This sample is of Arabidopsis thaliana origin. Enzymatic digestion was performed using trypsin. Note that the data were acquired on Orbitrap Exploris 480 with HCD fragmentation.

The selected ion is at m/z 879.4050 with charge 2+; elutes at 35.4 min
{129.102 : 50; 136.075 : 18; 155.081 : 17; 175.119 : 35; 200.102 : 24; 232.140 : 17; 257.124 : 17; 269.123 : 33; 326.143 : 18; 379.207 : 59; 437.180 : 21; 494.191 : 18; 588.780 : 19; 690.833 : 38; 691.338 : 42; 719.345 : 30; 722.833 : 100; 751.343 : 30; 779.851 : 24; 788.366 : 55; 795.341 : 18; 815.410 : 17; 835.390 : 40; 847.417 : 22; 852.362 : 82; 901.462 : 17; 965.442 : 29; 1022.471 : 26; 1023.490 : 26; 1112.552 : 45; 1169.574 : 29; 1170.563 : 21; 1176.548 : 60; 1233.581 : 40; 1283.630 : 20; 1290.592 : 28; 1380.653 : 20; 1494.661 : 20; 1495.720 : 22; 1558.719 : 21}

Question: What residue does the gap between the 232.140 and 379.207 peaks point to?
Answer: Peak-to-peak difference 147.067; matches phenylalanine (F), residue mass 147.068.

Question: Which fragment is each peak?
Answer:
175.119	y1
232.140	y2
379.207	y3
795.341	y7
852.362	y8
965.442	y9
1022.471	y10
1176.548	y12
588.780	y12^2+
1233.581	y13
1290.592	y14
722.833	y16^2+
751.343	y17^2+
1558.719	y18
779.851	y18^2+
200.102	b2
257.124	b3
788.366	y8-CH4SO
1112.552	y12-CH4SO
1169.574	y13-CH4SO
690.833	y16-CH4SO^2+
719.345	y17-CH4SO^2+
835.390	y19-NH3^2+
155.081	int(GP)
269.123	int(GGPG)
691.338	y16-CH4SO^2+ M+1

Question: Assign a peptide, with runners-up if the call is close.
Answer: AQGGPGGGPGGLGGPM(+15.99)DFGR (confident, 99%)

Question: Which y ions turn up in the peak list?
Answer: y1, y2, y3, y7, y8, y9, y10, y12, y13, y14, y16, y17 and y18.